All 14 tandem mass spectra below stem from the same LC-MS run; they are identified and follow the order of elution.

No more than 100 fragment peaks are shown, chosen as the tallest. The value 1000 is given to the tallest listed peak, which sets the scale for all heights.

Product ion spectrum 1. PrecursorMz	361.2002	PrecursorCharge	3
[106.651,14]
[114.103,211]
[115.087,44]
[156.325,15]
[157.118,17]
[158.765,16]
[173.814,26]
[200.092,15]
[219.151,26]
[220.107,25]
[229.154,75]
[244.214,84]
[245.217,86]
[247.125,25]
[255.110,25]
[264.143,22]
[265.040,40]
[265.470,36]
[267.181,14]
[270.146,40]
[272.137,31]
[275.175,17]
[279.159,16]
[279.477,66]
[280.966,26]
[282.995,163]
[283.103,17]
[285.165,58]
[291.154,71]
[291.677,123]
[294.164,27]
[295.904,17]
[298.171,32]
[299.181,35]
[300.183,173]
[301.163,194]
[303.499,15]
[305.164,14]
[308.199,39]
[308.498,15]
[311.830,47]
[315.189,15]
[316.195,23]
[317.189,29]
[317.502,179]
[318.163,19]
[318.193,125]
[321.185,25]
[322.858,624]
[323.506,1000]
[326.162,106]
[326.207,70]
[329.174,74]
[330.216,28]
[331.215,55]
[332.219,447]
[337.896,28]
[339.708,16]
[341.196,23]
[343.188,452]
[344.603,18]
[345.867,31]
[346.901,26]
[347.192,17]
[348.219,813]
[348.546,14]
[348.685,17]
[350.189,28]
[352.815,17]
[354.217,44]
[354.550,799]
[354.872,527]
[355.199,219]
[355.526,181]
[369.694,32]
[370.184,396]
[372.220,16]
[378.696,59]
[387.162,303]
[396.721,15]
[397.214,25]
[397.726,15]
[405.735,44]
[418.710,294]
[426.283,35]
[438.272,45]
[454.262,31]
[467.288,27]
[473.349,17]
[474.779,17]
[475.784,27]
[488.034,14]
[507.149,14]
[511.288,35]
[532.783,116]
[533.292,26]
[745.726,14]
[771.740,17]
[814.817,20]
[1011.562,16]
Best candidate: DRDRRGPPL (99%)
Cleavages seen: 6 of 8 | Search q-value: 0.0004 | Source protein: Eukaryotic translation initiation factor 3 subunit A (EIF3A, Q14152) | Location: 1292-1300
Fragment matches: 229.154 = y2; 255.110 = b2-NH3; 272.137 = b2; 308.199 = y3-H2O; 322.858 = y8(3+); 326.207 = y3; 339.708 = y6-NH3(2+); 348.219 = y6(2+); 350.189 = b5(2+); 355.199 = prec-H2O(3+); 355.526 = prec-NH3(3+); 369.694 = b6-H2O(2+); 370.184 = b6-NH3(2+); 378.696 = b6(2+); 387.162 = b3; 396.721 = y7-H2O(2+); 397.214 = y7-NH3(2+); 405.735 = y7(2+); 418.710 = b7-NH3(2+); 467.288 = RRGP internal; 474.779 = y8-H2O(2+)

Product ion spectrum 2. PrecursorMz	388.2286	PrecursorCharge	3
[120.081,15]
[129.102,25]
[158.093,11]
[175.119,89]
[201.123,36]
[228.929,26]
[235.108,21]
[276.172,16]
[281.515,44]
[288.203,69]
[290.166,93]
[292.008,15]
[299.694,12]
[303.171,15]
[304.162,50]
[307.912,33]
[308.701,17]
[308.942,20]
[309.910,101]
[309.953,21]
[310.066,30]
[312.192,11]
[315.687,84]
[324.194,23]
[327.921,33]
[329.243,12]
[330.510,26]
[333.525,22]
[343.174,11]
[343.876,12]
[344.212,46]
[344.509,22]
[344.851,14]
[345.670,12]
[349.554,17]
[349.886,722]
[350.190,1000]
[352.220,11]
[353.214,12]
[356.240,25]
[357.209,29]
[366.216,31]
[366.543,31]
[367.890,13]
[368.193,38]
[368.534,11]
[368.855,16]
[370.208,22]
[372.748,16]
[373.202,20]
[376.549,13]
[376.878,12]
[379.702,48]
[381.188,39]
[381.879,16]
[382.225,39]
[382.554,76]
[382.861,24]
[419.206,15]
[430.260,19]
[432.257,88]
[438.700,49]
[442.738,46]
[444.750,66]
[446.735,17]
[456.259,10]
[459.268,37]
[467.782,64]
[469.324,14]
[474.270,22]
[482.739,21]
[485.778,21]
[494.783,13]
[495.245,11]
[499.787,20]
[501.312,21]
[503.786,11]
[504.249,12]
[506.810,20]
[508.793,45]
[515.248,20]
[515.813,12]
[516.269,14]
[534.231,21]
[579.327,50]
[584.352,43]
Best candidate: DLRAKFKER (99%)
Cleavages seen: 7 of 8 | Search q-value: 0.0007 | Source protein: Programmed cell death 6-interacting protein (PDCD6IP, Q8WUM4) | Location: 467-475
Fragment matches: 120.081 = immonium F; 158.093 = y1-NH3; 175.119 = y1; 201.123 = a2; 290.166 = y4(2+); 304.162 = y2; 312.192 = y7(3+); 349.886 = y8(3+); 356.240 = RAK internal; 357.209 = b6-H2O(2+); 366.216 = b6(2+); 368.193 = b3-NH3; 382.225 = prec-H2O(3+); 382.554 = prec-NH3(3+); 430.260 = b7(2+); 432.257 = y3; 456.259 = b4; 459.268 = y7-NH3(2+); 467.782 = y7(2+); 469.324 = LRAK internal; 485.778 = b8-H2O(2+); 494.783 = b8(2+); 515.813 = y8-NH3(2+); 579.327 = y4; 584.352 = b5

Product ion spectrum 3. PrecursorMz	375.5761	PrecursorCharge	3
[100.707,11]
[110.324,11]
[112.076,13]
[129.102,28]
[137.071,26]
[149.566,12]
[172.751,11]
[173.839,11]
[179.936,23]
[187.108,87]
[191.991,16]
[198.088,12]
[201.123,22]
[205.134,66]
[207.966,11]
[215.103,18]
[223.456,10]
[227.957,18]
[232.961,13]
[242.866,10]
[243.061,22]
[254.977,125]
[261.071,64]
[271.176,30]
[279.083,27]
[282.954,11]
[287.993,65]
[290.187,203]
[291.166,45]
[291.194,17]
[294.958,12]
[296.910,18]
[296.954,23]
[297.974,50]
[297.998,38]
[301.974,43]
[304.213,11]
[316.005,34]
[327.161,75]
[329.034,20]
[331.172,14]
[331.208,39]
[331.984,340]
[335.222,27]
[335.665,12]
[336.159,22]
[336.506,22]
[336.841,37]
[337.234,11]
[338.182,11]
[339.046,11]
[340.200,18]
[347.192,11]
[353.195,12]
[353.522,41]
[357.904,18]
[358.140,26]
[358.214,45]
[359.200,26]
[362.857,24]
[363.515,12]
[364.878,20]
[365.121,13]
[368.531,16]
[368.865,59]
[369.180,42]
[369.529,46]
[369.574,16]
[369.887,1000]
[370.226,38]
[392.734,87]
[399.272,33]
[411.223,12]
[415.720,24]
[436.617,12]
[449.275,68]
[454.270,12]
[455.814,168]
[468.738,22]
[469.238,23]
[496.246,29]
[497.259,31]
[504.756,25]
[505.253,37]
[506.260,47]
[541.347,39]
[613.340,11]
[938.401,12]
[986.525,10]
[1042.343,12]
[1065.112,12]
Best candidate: DVLKKPIVGR (90%)
Cleavages seen: 6 of 9 | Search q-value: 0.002 | Source protein: Zinc phosphodiesterase ELAC protein 1 (ELAC1, Q9H777) | Location: 237-246
Fragment matches: 187.108 = a2; 215.103 = b2; 271.176 = y5(2+); 304.213 = y8(3+); 331.208 = y3; 335.222 = y6(2+); 337.234 = y9(3+); 369.574 = prec-H2O(3+); 399.272 = y7(2+); 455.814 = y8(2+); 541.347 = y5

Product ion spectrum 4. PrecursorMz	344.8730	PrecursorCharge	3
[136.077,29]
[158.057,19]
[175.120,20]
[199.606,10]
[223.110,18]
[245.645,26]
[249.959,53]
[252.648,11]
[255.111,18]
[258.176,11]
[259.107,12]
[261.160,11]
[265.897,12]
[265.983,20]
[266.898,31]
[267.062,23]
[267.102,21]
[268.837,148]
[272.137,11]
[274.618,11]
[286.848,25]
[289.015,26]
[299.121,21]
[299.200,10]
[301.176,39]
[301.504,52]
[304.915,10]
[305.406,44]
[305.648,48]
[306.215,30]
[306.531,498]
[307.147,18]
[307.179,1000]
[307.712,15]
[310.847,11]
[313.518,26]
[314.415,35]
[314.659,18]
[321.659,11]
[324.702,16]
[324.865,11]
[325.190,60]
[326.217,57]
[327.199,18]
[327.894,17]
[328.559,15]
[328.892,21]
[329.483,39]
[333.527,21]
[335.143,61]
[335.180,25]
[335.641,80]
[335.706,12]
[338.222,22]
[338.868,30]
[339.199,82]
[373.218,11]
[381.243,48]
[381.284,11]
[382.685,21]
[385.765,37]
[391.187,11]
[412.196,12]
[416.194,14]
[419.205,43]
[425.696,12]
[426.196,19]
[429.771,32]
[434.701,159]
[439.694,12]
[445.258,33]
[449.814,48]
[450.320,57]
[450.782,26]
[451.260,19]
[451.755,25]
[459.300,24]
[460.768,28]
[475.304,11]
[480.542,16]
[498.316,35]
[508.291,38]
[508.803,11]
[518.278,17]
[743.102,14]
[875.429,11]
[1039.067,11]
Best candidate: DRFVARRL (90%)
Cleavages seen: 6 of 7 | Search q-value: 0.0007 | Source protein: 2'-5'-oligoadenylate synthase 3 (OAS3, Q9Y6K5) | Location: 12-19
Fragment matches: 255.111 = b2-NH3; 258.176 = y4(2+); 272.137 = b2; 299.200 = y5-NH3(2+); 306.531 = y7(3+); 307.712 = y5(2+); 338.868 = prec-H2O(3+); 339.199 = prec-NH3(3+); 373.218 = b6(2+); 381.243 = y6(2+); 419.205 = b3; 450.782 = y7-NH3(2+); 451.260 = b7(2+); 459.300 = y7(2+); 498.316 = y4-NH3; 518.278 = b4

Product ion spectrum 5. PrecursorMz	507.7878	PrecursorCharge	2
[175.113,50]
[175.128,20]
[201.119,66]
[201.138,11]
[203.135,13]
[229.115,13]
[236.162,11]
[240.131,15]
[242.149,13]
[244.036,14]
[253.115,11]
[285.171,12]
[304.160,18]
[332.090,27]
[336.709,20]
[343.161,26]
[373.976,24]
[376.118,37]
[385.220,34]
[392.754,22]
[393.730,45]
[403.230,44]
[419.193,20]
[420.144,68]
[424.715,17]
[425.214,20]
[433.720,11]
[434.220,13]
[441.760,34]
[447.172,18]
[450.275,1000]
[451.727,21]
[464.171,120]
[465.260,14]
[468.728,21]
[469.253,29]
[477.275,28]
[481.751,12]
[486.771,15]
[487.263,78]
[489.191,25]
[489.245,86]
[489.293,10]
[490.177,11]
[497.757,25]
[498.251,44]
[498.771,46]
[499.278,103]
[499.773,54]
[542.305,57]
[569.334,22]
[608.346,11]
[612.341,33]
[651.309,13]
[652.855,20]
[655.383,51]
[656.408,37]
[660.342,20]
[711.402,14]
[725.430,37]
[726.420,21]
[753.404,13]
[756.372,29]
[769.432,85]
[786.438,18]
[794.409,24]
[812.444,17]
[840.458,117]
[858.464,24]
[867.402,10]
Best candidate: DLNIRVER (99%)
Cleavages seen: 6 of 7 | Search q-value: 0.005 | Source protein: UBX domain-containing protein 4 (UBXN4, Q92575) | Location: 194-201
Fragment matches: 201.119 = a2; 229.115 = b2; 304.160 = y2; 336.709 = y5(2+); 343.161 = b3; 385.220 = y3-H2O; 393.730 = y6(2+); 403.230 = y3; 441.760 = y7-NH3(2+); 450.275 = y7(2+); 498.771 = prec-H2O(2+); 499.278 = prec-NH3(2+); 542.305 = y4-NH3; 612.341 = b5; 655.383 = y5-NH3; 711.402 = b6; 769.432 = y6-NH3; 786.438 = y6; 840.458 = b7

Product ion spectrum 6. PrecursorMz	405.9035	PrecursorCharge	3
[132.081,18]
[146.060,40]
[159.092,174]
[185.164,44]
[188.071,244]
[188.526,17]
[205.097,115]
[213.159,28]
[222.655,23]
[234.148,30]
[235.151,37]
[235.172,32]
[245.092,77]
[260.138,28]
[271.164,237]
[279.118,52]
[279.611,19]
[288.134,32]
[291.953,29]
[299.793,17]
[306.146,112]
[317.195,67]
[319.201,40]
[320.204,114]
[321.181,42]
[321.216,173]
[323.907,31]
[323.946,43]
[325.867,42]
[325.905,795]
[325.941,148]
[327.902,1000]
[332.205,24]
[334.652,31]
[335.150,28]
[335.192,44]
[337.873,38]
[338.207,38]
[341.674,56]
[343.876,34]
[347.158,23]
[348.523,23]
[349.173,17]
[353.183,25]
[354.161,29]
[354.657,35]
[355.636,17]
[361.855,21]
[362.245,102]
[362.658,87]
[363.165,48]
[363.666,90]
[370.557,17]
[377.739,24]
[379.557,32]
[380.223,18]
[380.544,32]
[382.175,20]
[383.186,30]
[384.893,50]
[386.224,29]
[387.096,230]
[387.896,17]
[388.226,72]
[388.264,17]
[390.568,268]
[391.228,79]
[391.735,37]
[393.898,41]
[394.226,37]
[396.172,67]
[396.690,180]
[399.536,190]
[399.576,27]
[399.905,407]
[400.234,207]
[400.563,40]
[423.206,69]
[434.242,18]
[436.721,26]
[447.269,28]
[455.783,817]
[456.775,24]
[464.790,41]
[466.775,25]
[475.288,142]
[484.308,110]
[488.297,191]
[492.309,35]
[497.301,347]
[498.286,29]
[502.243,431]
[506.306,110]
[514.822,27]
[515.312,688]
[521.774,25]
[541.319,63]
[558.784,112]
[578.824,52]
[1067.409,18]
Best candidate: RLRDQIKTW (99%)
Cleavages seen: 5 of 8 | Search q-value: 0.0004 | Source protein: CCR4-NOT transcription complex subunit 3 (CNOT3, O75175) | Location: 57-65
Fragment matches: 159.092 = immonium W; 205.097 = y1; 271.164 = b4(2+); 288.134 = y2-H2O; 306.146 = y2; 335.192 = b5(2+); 391.735 = b6(2+); 434.242 = y3; 447.269 = b7-NH3(2+); 455.783 = b7(2+); 497.301 = b8-H2O(2+); 506.306 = b8(2+); 541.319 = b4

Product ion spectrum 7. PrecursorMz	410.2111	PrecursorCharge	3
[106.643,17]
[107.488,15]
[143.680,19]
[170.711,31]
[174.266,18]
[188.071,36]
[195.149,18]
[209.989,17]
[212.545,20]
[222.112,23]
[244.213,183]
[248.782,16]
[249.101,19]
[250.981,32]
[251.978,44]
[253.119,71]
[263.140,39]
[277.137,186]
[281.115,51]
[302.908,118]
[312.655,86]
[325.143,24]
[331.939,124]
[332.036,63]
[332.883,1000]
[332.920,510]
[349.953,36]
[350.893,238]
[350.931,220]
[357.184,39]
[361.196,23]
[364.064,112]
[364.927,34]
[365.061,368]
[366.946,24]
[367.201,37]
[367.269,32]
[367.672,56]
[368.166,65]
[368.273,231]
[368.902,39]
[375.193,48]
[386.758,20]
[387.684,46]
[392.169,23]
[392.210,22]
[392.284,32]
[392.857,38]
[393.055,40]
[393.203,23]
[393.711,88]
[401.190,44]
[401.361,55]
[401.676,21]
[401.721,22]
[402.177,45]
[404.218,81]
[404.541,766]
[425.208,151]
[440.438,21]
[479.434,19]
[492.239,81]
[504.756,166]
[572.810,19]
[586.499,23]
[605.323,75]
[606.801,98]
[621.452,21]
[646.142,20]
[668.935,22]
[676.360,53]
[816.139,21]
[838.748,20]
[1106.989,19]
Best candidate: RMHQAIMRW (99%)
Cleavages seen: 5 of 8 | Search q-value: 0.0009 | Source protein: DNA-binding protein SMUBP-2 (IGHMBP2, P38935) | Location: 443-451
Fragment matches: 277.137 = b4(2+); 312.655 = b5(2+); 361.196 = y2; 425.208 = b3; 492.239 = y3; 605.323 = y4; 676.360 = y5

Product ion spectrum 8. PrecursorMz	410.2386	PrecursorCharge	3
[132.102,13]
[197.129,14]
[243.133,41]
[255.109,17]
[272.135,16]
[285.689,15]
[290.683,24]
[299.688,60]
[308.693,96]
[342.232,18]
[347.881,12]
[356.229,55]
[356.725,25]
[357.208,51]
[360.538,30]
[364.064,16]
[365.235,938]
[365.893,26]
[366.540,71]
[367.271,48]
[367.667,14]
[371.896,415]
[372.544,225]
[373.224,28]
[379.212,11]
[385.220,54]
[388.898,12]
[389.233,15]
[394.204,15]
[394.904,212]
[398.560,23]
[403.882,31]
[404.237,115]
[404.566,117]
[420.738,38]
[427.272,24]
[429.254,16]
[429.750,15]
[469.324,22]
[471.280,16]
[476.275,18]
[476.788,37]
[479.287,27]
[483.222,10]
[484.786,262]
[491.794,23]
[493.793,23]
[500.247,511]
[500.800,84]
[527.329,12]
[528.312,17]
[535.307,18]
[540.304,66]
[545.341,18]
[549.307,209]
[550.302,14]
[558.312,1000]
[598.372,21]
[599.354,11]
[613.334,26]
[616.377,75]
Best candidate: DRLDLARKEL (99%)
Cleavages seen: 9 of 9 | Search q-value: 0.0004 | Source protein: Coatomer subunit epsilon (COPE, O14579) | Location: 160-169
Fragment matches: 132.102 = y1; 243.133 = y2-H2O; 255.109 = b2-NH3; 272.135 = b2; 299.688 = y5-H2O(2+); 308.693 = y5(2+); 356.229 = y6-H2O(2+); 356.725 = y6-NH3(2+); 365.235 = y6(2+); 371.896 = y9(3+); 385.220 = b3; 404.237 = prec-H2O(3+); 404.566 = prec-NH3(3+); 420.738 = b7(2+); 469.324 = LARK internal; 476.275 = b8-NH3(2+); 479.287 = y8(2+); 483.222 = b4-NH3; 484.786 = b8(2+); 500.247 = b4; 527.329 = y4-H2O; 528.312 = y4-NH3; 540.304 = b9-H2O(2+); 545.341 = y4; 549.307 = b9(2+); 598.372 = y5-H2O; 599.354 = y5-NH3; 613.334 = b5; 616.377 = y5

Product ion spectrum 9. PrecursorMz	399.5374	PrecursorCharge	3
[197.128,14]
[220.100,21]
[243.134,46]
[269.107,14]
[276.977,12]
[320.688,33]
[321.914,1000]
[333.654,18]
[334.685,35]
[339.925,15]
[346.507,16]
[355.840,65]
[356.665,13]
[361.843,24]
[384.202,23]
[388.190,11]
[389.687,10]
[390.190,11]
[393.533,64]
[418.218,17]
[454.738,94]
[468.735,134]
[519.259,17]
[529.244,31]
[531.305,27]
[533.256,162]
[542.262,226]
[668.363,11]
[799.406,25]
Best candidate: NRFLHMHEL (99%)
Cleavages seen: 6 of 8 | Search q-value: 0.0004 | Source protein: N-acetylglucosamine-1-phosphotransferase subunits alpha/beta (GNPTAB, Q3T906) | Location: 1190-1198
Fragment matches: 243.134 = y2-H2O; 333.654 = y5(2+); 334.685 = b5(2+); 393.533 = prec-H2O(3+); 418.218 = b3; 468.735 = b7(2+); 529.244 = y4; 531.305 = b4; 533.256 = b8(2+); 668.363 = b5; 799.406 = b6

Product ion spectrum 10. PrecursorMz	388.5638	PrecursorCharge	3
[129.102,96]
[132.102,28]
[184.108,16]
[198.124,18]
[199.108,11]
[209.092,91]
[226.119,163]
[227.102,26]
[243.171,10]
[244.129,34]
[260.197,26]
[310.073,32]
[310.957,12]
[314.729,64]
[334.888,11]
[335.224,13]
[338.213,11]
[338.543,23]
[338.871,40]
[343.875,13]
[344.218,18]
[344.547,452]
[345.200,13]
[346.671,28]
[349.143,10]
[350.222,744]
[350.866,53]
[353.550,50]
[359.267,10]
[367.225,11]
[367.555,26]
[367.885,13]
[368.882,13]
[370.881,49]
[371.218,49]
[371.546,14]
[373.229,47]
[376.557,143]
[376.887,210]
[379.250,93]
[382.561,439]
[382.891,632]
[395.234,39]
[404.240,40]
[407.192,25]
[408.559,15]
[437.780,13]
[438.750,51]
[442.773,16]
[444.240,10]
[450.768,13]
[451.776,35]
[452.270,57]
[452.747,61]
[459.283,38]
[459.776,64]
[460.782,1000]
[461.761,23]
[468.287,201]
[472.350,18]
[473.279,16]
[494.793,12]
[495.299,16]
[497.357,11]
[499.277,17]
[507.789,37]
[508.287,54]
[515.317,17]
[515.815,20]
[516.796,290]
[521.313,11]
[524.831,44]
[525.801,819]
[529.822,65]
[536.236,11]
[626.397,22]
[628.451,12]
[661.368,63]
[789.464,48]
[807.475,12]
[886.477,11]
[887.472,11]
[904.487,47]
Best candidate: DKYERLVKL (99%)
Cleavages seen: 8 of 8 | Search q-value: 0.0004 | Source protein: Translin-associated protein X (TSNAX, Q99598) | Location: 51-59
Fragment matches: 132.102 = y1; 226.119 = b2-H2O; 227.102 = b2-NH3; 243.171 = y2-NH3; 244.129 = b2; 260.197 = y2; 314.729 = y5(2+); 346.671 = b5(2+); 350.222 = y8(3+); 359.267 = y3; 379.250 = y6(2+); 382.561 = prec-H2O(3+); 382.891 = prec-NH3(3+); 407.192 = b3; 444.240 = b7-NH3(2+); 451.776 = y7-H2O(2+); 452.270 = y7-NH3(2+); 452.747 = b7(2+); 460.782 = y7(2+); 472.350 = y4; 497.357 = RLVK internal; 507.789 = b8-H2O(2+); 508.287 = b8-NH3(2+); 516.796 = b8(2+); 524.831 = y8(2+); 536.236 = b4; 628.451 = y5; 886.477 = b7-H2O; 904.487 = b7

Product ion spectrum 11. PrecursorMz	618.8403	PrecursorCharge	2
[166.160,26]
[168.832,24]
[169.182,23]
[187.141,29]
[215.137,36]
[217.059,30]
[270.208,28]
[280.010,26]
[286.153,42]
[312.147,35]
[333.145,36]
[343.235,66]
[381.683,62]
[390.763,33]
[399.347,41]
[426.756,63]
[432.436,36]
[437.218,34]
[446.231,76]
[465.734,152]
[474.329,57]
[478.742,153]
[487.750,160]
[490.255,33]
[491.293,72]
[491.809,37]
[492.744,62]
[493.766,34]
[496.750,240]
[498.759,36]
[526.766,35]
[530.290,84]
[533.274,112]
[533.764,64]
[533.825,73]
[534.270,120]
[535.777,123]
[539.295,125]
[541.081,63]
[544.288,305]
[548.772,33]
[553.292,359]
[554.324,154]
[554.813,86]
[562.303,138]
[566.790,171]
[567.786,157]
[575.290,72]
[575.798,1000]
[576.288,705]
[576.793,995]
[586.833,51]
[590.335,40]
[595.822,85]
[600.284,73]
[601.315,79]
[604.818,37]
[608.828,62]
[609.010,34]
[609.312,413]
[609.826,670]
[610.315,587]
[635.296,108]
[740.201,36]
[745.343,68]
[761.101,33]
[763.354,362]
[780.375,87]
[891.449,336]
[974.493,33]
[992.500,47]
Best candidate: ERYWQKTLL (99%)
Cleavages seen: 7 of 8 | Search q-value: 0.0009 | Source protein: Plexin-D1 (PLXND1, Q9Y4D7) | Location: 1301-1309
Fragment matches: 286.153 = b2; 343.235 = KTL internal; 437.218 = b6-H2O(2+); 446.231 = b6(2+); 474.329 = y4; 487.750 = b7-H2O(2+); 496.750 = b7(2+); 544.288 = b8-H2O(2+); 553.292 = b8(2+); 554.324 = y8(2+); 609.826 = prec-H2O(2+); 635.296 = b4; 745.343 = b5-H2O; 763.354 = b5; 891.449 = b6; 974.493 = b7-H2O; 992.500 = b7

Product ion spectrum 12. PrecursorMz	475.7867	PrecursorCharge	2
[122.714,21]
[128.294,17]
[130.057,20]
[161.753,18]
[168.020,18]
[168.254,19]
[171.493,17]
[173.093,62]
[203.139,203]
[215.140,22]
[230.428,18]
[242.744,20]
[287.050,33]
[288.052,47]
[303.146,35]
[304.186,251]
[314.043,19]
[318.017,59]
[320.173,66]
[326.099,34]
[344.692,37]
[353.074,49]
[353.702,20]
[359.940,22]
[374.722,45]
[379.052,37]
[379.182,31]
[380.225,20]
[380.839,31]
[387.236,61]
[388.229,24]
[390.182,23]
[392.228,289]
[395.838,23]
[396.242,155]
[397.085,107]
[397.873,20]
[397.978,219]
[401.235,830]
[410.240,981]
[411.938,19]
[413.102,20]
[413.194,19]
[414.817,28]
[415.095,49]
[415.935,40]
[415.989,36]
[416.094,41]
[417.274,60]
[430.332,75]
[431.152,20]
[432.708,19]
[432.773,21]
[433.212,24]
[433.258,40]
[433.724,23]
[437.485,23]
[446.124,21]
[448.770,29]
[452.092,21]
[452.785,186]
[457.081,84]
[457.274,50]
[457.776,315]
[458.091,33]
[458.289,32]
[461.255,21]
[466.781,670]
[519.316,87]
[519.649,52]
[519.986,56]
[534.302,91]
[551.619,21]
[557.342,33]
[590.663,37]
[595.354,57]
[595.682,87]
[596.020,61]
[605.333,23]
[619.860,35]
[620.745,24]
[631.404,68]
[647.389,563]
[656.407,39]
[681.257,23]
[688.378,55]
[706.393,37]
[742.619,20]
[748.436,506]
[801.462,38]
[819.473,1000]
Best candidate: YRLTITAL (99%)
Cleavages seen: 6 of 7 | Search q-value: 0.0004 | Source protein: MORC family CW-type zinc finger protein 3 (MORC3, Q14149) | Location: 367-374
Fragment matches: 173.093 = TA internal; 203.139 = y2; 215.140 = LT internal; 303.146 = b2-NH3; 304.186 = y3; 320.173 = b2; 374.722 = b6(2+); 401.235 = b7-H2O(2+); 410.240 = b7(2+); 417.274 = y4; 433.258 = b3; 466.781 = prec-H2O(2+); 534.302 = b4; 631.404 = y6; 647.389 = b5; 748.436 = b6; 801.462 = b7-H2O; 819.473 = b7

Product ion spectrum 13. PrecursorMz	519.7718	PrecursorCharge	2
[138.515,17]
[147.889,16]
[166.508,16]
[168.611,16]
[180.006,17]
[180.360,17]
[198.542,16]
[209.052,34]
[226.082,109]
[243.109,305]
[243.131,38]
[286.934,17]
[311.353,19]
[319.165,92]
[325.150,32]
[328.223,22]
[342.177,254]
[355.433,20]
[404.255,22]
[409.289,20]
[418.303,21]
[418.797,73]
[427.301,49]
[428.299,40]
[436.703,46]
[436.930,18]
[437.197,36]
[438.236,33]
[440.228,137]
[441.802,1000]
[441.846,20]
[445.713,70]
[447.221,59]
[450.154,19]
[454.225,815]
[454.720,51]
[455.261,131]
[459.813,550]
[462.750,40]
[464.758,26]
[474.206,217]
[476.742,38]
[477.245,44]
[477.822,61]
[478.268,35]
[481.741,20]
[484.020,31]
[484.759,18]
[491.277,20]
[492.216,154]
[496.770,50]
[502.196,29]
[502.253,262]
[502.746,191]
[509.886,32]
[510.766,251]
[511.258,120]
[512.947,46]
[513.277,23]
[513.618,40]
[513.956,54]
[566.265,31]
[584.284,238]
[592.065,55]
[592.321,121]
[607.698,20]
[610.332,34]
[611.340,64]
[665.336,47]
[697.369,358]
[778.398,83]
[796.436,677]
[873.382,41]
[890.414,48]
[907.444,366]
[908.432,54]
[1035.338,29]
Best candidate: NQVIHWEI (99%)
Cleavages seen: 7 of 7 | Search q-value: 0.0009 | Source protein: Elongator complex protein 2 (ELP2, Q6IA86) | Location: 85-92
Fragment matches: 226.082 = b2-NH3; 243.109 = b2; 243.131 = y2-H2O; 325.150 = b3-NH3; 342.177 = b3; 438.236 = b4-NH3; 445.713 = b7-NH3(2+); 447.221 = y3; 454.225 = b7(2+); 455.261 = b4; 462.750 = y7(2+); 510.766 = prec-H2O(2+); 511.258 = prec-NH3(2+); 584.284 = y4; 592.321 = b5; 697.369 = y5; 778.398 = b6; 796.436 = y6; 890.414 = b7-NH3; 907.444 = b7

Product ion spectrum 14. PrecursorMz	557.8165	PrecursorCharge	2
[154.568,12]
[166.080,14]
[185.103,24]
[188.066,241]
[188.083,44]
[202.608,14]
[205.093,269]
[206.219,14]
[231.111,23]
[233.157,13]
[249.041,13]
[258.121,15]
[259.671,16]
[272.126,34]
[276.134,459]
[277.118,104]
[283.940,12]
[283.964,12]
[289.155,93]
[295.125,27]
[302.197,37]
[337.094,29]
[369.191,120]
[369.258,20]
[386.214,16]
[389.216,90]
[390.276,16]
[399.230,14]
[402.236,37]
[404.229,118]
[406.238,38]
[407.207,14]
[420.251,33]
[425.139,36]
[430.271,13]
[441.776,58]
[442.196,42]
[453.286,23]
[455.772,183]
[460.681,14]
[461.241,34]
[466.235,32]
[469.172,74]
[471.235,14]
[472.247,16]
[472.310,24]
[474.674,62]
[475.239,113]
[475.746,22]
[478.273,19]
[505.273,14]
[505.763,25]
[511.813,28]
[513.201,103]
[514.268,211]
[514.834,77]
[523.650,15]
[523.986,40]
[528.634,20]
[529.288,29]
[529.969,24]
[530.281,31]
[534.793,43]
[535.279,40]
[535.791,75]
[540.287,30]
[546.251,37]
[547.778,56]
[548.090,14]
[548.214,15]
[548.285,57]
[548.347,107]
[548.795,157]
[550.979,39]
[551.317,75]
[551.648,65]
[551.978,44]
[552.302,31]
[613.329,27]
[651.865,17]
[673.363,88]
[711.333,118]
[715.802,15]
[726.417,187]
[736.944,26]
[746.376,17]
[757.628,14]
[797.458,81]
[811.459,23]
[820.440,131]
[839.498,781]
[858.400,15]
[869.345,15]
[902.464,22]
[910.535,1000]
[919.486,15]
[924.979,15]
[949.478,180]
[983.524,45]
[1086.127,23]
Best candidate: VLRDEIIAW (99%)
Cleavages seen: 6 of 8 | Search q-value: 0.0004 | Source protein: Transformation/transcription domain-associated protein (TRRAP, Q9Y4A5) | Location: 3773-3781
Fragment matches: 205.093 = y1; 258.121 = y2-H2O; 276.134 = y2; 369.258 = b3; 389.216 = y3; 420.251 = b7(2+); 455.772 = b8(2+); 613.329 = b5; 726.417 = b6; 746.376 = y6; 839.498 = b7; 902.464 = y7; 910.535 = b8
Probable co-eluting peptide: KQFPTAFEF, 2+, precursor 557.78. Ions: 404.229 = b3; 442.196 = y3; 673.363 = b6; 711.333 = y6; 858.400 = y7; 949.478 = b8

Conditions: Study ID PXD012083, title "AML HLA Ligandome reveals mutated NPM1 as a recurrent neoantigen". Sampled organism(s): Homo sapiens. Conditions of this sample: material: peripheral blood mononuclear cells; clinical group: acute myeloid leukemia; extract: HLA-bound peptides (immunoprecipitation). The samples were not digested with a protease. How were the ions fragmented? By CID.